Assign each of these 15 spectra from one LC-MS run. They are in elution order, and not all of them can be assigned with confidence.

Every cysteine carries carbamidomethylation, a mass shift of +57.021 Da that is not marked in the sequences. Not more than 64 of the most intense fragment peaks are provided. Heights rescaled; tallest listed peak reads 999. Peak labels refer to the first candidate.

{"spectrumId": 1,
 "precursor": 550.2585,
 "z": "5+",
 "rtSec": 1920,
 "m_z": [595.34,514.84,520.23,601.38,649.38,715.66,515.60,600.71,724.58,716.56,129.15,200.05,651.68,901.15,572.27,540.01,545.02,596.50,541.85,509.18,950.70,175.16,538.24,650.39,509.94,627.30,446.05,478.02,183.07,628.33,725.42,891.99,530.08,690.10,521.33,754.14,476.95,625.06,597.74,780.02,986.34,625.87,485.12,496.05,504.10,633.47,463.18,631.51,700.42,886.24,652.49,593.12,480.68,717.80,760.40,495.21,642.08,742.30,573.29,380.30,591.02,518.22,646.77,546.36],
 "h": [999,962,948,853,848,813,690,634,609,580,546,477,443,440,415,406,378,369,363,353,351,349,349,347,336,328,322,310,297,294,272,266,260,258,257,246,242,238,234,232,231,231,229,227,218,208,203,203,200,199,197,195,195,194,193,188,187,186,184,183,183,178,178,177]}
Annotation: y4 = 520.23, y5 = 649.38, b2 = 200.05, b16(2+) = 901.15, b15(3+) = 572.27, b9(2+) = 540.01, b17(2+) = 950.70, y1 = 175.16, y5+i = 650.39, b2-NH3 = 183.07, b16-H2O(2+) = 891.99, y4+i = 521.33, b18(2+) = 986.34, y3 = 463.18, y6-NH3 = 760.40
Match: AKCFEKNEAIQAAHDSVAQEGQCR (99%)
Theoretical neutral mass: 2746.2551 Da; Mass error: +0.4 ppm; Intensity explained: 27%; Protein's organism: Mus musculus; Order not shown by the fragments: A1-K2, C3-A9, I10-D15, Q22-C23

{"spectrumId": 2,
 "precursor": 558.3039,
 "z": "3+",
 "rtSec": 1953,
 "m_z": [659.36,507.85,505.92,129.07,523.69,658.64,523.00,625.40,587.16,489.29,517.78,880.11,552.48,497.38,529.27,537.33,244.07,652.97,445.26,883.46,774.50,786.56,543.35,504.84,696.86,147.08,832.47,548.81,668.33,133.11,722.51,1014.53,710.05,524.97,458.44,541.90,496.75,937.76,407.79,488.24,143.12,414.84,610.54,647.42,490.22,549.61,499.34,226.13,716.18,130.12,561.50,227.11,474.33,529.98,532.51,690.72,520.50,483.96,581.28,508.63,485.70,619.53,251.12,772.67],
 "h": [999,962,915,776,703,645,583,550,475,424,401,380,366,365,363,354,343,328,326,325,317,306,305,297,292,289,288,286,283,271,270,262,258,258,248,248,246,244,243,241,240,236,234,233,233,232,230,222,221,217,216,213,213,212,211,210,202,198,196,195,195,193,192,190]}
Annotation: -
Match: no reliable match

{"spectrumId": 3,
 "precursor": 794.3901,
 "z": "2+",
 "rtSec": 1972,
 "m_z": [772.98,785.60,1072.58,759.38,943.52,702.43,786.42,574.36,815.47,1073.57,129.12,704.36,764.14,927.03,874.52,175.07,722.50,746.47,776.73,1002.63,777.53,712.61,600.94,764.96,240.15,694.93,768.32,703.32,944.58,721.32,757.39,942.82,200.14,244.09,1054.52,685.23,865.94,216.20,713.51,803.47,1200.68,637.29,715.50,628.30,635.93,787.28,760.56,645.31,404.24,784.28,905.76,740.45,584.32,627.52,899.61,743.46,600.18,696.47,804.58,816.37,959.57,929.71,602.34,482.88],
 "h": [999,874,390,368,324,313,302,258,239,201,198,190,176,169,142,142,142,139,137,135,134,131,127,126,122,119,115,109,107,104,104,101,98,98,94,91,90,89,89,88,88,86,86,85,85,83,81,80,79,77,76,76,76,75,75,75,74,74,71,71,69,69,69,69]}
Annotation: precursor-H2O(2+) = 785.60, y8 = 704.36, y10 = 874.52, y1 = 175.07, y11 = 1002.63, b2-NH3 = 240.15, b7-NH3 = 768.32, a7 = 757.39, y2-H2O = 244.09, y9 = 803.47, y4 = 404.24, b6-H2O = 696.47
Match: QQEEAQAVAAASAASR (90%)
Theoretical neutral mass: 1586.7649 Da; Mass error: +0.5 ppm; Intensity explained: 22%; Protein's organism: Mus musculus; Order not shown by the fragments: Q1-A5, A9-S12, A13-S15

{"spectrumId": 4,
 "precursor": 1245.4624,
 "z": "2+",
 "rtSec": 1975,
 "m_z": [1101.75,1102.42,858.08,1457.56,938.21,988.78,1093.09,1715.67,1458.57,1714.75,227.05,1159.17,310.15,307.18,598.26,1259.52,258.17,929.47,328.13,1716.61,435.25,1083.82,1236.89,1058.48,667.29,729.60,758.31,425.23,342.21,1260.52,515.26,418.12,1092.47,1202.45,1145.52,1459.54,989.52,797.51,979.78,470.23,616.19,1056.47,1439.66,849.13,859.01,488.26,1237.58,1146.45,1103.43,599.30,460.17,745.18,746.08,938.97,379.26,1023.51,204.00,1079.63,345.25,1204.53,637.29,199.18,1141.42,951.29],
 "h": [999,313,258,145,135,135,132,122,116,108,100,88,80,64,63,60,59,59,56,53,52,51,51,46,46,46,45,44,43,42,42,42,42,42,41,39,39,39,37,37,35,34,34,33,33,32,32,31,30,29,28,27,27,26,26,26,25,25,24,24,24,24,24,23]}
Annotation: y19(2+) = 1101.75, a9 = 1102.42, y15(2+) = 858.08, y13 = 1457.56, y16(2+) = 938.21, y17(2+) = 988.78, y15+i = 1715.67, y13+i = 1458.57, y15 = 1714.75, y20(2+) = 1159.17, y2 = 307.18, b5-H2O = 598.26, y11 = 1259.52, y3 = 435.25, y8 = 1058.48, b6-H2O = 758.31, b4 = 515.26, y10 = 1202.45, y9 = 1145.52, b5 = 616.19, y13-H2O = 1439.66, y9+i = 1146.45, b5-H2O+i = 599.30, y5 = 637.29
Match: (ac)-MDPETCPCPTGGSCTCSDKCK (99%)
Theoretical neutral mass: 2488.9096 Da; Mass error: +0.3 ppm; Intensity explained: 65%; Protein's organism: Mus musculus; Order not shown by the fragments: P3-E4, P7-C8, P9-T10, C14-C16, S17-D18, C20-K21

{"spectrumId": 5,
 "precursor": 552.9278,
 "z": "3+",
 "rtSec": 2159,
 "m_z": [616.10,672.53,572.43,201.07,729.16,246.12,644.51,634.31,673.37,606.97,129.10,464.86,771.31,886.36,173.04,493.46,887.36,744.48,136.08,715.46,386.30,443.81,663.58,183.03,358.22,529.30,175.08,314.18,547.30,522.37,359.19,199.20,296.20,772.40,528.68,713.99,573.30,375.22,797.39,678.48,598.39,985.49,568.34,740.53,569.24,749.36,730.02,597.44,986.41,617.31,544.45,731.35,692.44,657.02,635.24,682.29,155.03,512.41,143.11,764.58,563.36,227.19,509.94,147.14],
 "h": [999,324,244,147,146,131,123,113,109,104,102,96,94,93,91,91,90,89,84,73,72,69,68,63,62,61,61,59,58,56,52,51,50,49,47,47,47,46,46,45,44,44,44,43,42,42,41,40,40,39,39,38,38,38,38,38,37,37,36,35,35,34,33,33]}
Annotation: y2 = 246.12, immonium Y = 136.08, y1 = 175.08, y4 = 522.37, y6 = 797.39, b6 = 731.35, y5 = 682.29
Match: KPVDQYEDCYLAR (90%); else EALLSSAVDHGSDEAR (5%)
The evidence is split between these peptides.
Theoretical neutral mass: 1655.7614 Da; Mass error: +0.1 ppm; Intensity explained: 8%; Protein's organism: Mus musculus; Order not shown by the fragments: K1-Y6, Y10-L11

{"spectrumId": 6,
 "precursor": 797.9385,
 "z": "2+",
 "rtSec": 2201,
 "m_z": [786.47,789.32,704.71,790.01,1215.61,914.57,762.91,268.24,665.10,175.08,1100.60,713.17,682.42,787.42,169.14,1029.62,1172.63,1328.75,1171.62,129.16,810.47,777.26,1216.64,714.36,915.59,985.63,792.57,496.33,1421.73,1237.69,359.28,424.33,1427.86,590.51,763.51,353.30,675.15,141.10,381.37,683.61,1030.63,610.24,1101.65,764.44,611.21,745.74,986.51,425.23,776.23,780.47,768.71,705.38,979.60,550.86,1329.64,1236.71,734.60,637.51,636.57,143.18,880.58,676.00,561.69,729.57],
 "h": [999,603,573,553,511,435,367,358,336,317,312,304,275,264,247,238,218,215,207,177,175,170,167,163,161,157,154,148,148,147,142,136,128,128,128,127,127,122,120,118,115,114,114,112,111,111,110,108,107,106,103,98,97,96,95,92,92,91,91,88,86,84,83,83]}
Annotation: y7 = 786.47, precursor-H2O(2+) = 789.32, y9 = 914.57, y15(2+) = 762.91, b3 = 268.24, y1 = 175.08, y14(2+) = 713.17, y7+i = 787.42, y12 = 1171.62, y9+i = 915.59, y10 = 985.63, y3 = 359.28, b4 = 424.33, b6 = 610.24, y10+i = 986.51, b11 = 979.60, b13 = 1236.71, a2 = 143.18, b10 = 880.58
Match: AVPRGEAAGAVQELAR (99%)
Theoretical neutral mass: 1593.8587 Da; Mass error: +2.3 ppm; Intensity explained: 39%; Protein's organism: Mus musculus; Order not shown by the fragments: G5-E6, A8-G9, Q12-E13, L14-A15

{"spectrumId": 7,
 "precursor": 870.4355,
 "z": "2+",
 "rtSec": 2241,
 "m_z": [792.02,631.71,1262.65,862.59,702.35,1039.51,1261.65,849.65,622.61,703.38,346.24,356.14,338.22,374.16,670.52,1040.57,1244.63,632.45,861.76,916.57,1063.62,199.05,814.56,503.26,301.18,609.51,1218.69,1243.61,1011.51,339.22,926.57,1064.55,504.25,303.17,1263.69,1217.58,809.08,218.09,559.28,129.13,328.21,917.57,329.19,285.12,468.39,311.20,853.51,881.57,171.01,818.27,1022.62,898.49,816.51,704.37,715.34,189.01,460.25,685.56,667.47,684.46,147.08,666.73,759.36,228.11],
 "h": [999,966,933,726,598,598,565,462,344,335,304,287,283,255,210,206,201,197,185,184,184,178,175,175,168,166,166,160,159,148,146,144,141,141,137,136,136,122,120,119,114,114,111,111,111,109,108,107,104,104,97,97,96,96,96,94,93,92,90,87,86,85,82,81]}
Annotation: -
Match: not identified

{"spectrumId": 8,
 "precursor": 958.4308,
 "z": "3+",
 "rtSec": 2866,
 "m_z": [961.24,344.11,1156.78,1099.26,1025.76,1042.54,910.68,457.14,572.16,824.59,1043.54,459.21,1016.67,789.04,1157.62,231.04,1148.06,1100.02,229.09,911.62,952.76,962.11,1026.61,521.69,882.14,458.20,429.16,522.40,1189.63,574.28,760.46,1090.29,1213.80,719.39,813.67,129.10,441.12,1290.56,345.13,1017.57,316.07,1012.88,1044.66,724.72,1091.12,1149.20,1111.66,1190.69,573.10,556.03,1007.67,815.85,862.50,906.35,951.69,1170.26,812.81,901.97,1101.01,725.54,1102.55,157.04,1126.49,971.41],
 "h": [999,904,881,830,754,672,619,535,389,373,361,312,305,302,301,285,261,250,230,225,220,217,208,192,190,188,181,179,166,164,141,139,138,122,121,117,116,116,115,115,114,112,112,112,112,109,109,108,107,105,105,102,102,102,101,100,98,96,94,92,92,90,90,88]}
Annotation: -
Match: no reliable match

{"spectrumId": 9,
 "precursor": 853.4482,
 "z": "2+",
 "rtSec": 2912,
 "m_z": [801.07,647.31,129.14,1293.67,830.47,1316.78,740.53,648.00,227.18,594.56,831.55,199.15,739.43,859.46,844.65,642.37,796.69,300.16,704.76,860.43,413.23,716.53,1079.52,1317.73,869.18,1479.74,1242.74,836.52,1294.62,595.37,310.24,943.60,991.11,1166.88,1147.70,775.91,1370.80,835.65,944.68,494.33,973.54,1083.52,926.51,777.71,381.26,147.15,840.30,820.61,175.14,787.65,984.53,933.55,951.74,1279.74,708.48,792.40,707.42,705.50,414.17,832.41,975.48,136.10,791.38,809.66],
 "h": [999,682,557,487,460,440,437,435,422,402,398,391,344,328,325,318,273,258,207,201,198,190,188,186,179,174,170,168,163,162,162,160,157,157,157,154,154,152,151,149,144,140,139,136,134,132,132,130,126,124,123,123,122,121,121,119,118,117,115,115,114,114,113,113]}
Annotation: y11(2+) = 647.31, y1-H2O = 129.14, y11 = 1293.67, y13(2+) = 740.53, b2 = 227.18, a2 = 199.15, precursor-H2O(2+) = 844.65, y12(2+) = 704.76, b4 = 413.23, y13 = 1479.74, y11+i = 1294.62, y2 = 310.24, y9 = 1083.52, y3 = 381.26, y1 = 147.15, y7 = 840.30, immonium Y = 136.10
Match: ILADPLDQMKAEAYK (99%)
Theoretical neutral mass: 1704.8757 Da; Mass error: +3.6 ppm; Intensity explained: 33%; Protein's organism: Mus musculus; Order not shown by the fragments: P5-L6, D7-Q8, M9-E12

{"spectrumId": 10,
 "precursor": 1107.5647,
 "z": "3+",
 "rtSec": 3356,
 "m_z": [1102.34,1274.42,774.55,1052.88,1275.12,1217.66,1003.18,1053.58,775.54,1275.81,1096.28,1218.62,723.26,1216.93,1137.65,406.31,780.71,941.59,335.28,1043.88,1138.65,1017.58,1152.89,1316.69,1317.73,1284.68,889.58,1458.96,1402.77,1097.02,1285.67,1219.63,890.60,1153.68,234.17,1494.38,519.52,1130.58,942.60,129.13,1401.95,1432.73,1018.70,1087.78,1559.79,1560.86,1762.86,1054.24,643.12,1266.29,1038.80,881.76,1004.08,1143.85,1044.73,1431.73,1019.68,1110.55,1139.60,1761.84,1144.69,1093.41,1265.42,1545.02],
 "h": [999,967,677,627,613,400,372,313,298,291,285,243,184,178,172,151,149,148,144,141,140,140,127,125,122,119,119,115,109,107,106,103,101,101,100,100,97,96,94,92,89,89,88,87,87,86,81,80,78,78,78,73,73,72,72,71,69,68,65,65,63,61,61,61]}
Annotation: b23(2+) = 1274.42, y8 = 774.55, b19(2+) = 1052.88, y12 = 1217.66, b18(2+) = 1003.18, y8+i = 775.54, b20(2+) = 1096.28, y12+i = 1218.62, b22(2+) = 1216.93, b11 = 1137.65, y4 = 406.31, y15(2+) or b14(2+) = 780.71, b9 = 941.59, y3 = 335.28, b11+i = 1138.65, y10 = 1017.58, b21(2+) = 1152.89, y13 = 1316.69, y13+i = 1317.73, b12 = 1284.68, y9 = 889.58, b12+i = 1285.67, y2 = 234.17, y11 = 1130.58, b9+i = 942.60, y1-H2O = 129.13, b26(2+) = 1401.95, y10+i = 1018.70, y15 or b14 = 1559.79, b12(2+) = 643.12, b21-H2O(2+) = 1143.85, b13 = 1431.73, b23-H2O(2+) = 1265.42
Match: VSEGPRPFAPVFFQSDDKVSLQDPSALATSK (99%)
Theoretical neutral mass: 3319.6725 Da; Mass error: -0.1 ppm; Intensity explained: 59%; Protein's organism: Mus musculus; Order not shown by the fragments: V1-A9, P10-V11, Q14-K18, P24-A26, S30-K31

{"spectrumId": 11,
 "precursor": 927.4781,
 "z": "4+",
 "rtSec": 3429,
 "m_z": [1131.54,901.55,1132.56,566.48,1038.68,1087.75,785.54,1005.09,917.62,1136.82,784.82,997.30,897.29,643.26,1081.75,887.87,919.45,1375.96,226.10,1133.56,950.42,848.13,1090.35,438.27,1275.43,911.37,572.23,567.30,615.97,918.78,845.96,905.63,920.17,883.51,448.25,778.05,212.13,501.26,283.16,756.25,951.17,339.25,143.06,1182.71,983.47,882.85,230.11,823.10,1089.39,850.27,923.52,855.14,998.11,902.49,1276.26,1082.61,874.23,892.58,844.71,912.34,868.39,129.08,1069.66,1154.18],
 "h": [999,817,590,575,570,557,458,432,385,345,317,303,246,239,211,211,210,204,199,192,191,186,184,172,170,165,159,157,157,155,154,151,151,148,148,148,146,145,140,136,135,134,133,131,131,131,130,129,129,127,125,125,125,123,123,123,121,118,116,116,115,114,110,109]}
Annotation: y9 = 1131.54, y9+i = 1132.56, y9(2+) = 566.48, y27(3+) = 1038.68, y24(3+) = 917.62, y13(2+) = 784.82, y17(2+) = 997.30, y25(3+) = 950.42, y22(2+) = 1275.43, y10(2+) = 615.97, y7 = 905.63, b5 = 448.25, b3-H2O = 212.13, b4-H2O = 283.16, b2 = 143.06, b22(2+) = 1182.71, b3 = 230.11, y20(2+) = 1154.18
Match: AASAFFTYVSLNQEGKPMPVPQLVPETEDEKKR (99%)
Theoretical neutral mass: 3705.8712 Da; Mass error: +3.2 ppm; Intensity explained: 38%; Protein's organism: Mus musculus; Order not shown by the fragments: A4-F5, T7-Y8, S10-L11, N12-Q13, E14-K16, P17-V20, P21-Q22, P25-E26, T27-R33

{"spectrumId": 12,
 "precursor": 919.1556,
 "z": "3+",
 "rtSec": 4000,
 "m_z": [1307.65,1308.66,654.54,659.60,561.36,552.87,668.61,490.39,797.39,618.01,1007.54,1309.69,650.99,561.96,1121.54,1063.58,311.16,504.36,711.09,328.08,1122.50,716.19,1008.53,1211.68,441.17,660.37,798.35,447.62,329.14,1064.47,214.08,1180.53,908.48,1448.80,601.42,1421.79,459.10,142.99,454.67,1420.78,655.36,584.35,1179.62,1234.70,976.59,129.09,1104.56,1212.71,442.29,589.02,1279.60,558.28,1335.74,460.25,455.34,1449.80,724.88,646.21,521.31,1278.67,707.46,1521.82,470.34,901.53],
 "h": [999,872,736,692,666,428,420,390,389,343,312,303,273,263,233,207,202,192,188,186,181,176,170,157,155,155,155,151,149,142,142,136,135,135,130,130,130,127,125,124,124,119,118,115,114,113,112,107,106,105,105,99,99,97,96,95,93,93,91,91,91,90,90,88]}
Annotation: y10 = 1307.65, y10+i = 1308.66, y10(2+) = 654.54, b13-H2O(2+) = 659.60, b11(2+) = 561.36, b13(2+) = 668.61, b8 = 797.39, b12(2+) = 618.01, b10 = 1007.54, b11 = 1121.54, y8 = 1063.58, b4 = 311.16, b10(2+) = 504.36, y11(2+) = 711.09, b11+i = 1122.50, b10+i = 1008.53, b8+i = 798.35, b9(2+) = 447.62, y8+i = 1064.47, b3 = 214.08, b14 = 1448.80, y4 = 601.42, y11+i = 1421.79, b2 = 142.99, y11 = 1420.78, b12 = 1234.70, y7 = 976.59, y1-H2O = 129.09, b11-NH3 = 1104.56, b13 = 1335.74, b14+i = 1449.80, b14(2+) = 724.88, y12 = 1521.82
Match: AAAPDRTNPLNITLPFSFIDYYKK (99%)
Theoretical neutral mass: 2754.4381 Da; Mass error: +2.5 ppm; Intensity explained: 65%; Protein's organism: Mus musculus; Order not shown by the fragments: D5-N8, P15-F16, F18-D20, Y21-K24

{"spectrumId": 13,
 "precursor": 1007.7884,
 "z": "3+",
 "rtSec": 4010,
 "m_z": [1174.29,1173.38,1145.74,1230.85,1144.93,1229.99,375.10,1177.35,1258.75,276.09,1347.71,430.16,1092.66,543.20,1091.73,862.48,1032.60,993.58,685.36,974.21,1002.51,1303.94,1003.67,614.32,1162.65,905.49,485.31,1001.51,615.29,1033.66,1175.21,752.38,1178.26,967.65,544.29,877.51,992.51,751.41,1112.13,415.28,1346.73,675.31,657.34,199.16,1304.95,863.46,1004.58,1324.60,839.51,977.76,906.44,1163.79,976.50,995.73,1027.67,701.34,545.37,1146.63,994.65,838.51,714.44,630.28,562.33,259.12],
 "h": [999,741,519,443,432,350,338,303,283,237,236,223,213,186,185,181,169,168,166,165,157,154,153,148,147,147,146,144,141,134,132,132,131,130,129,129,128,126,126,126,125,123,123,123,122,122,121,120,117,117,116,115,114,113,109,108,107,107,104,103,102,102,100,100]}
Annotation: b3 = 375.10, y21(2+) = 1177.35, y22(2+) or y11-NH3 = 1258.75, b2 = 276.09, y9 = 1091.73, y10 = 1162.65, y7 = 877.51, y8 = 992.51, y23(2+) = 1324.60, b7 or y22(3+) = 839.51, y10+i = 1163.79, y18(2+) = 1027.67
Match: CDVMYGIEDTQDTMSLAVDGVVFHYR (90%)
Theoretical neutral mass: 3020.3354 Da; Mass error: +2.6 ppm; Intensity explained: 18%; Protein's organism: Mus musculus; Order not shown by the fragments: C1-D2, M4-Y5, G6-E8, D9-L16, G20-R26

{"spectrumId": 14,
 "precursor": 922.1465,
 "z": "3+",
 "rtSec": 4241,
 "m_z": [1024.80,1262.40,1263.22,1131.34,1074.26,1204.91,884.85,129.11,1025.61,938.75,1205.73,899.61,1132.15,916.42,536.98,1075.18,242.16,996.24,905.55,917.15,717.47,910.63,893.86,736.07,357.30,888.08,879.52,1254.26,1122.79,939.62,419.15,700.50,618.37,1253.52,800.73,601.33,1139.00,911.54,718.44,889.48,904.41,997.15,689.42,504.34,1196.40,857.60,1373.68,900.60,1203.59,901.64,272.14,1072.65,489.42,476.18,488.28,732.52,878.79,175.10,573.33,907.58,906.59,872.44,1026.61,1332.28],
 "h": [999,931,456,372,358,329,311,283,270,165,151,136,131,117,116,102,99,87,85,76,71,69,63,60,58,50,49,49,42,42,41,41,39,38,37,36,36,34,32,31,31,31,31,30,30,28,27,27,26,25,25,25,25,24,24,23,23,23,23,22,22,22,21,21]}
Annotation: y18(2+) = 1024.80, y22(2+) = 1262.40, y20(2+) = 1131.34, y19(2+) or b19(2+) = 1074.26, y21(2+) = 1204.91, y23(3+) = 884.85, y16(2+) = 938.75, y8-NH3 = 899.61, y9(2+) = 536.98, b2 = 242.16, y17(2+) = 996.24, b6 = 717.47, y13(2+) = 736.07, y14(2+) = 800.73, b6+i = 718.44, b8 = 889.48, y6 = 689.42, b4 = 504.34, y8-NH3+i = 900.60, y9 = 1072.65, y4 = 489.42, y1 = 175.10, b8-NH3 = 872.44
Match: LKDFNVGDYIEAVLDRNLAENISR (99%)
Theoretical neutral mass: 2763.4192 Da; Mass error: -0.5 ppm; Intensity explained: 61%; Protein's organism: Mus musculus; Order not shown by the fragments: N5-V6, Y9-I10, A12-D15, R16-L18, A19-E20, N21-S23

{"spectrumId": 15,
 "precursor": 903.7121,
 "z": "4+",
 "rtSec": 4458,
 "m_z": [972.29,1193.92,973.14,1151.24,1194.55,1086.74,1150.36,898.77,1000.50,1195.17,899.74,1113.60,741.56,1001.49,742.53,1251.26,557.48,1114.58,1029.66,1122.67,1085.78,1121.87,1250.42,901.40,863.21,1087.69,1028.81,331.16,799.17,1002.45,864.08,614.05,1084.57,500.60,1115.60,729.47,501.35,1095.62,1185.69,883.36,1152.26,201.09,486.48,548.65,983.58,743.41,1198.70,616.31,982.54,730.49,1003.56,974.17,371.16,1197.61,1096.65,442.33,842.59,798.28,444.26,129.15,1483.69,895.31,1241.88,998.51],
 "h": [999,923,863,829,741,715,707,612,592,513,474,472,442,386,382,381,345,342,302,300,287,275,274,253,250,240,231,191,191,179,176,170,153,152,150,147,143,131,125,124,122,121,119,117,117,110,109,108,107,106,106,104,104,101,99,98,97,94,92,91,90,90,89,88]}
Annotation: y18(2+) = 972.29, y23(2+) = 1193.92, y22(2+) = 1150.36, y17(2+) = 898.77, b10 = 1000.50, b11 = 1113.60, y6 = 741.56, b10+i = 1001.49, b11(2+) = 557.48, b11+i = 1114.58, y21(2+) = 1121.87, y24(2+) = 1250.42, b9 = 901.40, y16(2+) = 863.21, y19(2+) = 1028.81, b12(2+) = 614.05, y10 = 1084.57, b7 = 729.47, b11-H2O = 1095.62, b9-H2O = 883.36, b2 = 201.09, a12 = 1198.70, b10-H2O = 982.54, y6(2+) = 371.16, y11 = 1197.61, b11-H2O+i = 1096.65, y1-H2O = 129.15
Match: EAALKESGDVLLSGADIFAELGEVISGAKPAHCEK (99%)
Theoretical neutral mass: 3610.8189 Da; Mass error: +0.1 ppm; Intensity explained: 49%; Protein's organism: Mus musculus; Order not shown by the fragments: E1-A2, A3-S7, G8-D9, A15-D16, E20-V24, S26-K29, P30-K35

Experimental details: Species sampled: Mus musculus. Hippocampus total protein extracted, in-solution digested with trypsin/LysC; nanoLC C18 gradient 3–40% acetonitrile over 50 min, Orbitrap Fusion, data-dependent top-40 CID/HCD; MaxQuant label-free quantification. The enzyme used for digestion was trypsin. Fragmentation by HCD; spectra measured on Orbitrap Fusion ETD. Low-resolution MS/MS; allow 0.5 m/z on fragment masses.